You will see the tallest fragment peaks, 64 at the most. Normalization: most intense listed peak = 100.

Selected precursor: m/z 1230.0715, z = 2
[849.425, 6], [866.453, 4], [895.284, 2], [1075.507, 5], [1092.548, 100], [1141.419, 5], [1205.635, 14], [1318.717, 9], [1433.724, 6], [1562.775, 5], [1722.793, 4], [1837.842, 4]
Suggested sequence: VFIM(+15.99)DDC(+57.02)EDLIPEW(+31.99)LNFVR - 35%
Peak identities: {"849.425": "y6-NH3", "866.453": "y6", "1092.548": "y8", "1141.419": "b9", "1205.635": "y9", "1318.717": "y10", "1562.775": "y12", "1837.842": "y14"}

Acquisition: Species listed for the study: Homo sapiens and Toxoplasma gondii RH. Cleavage enzyme: trypsin. Which instrument? Q Exactive HF.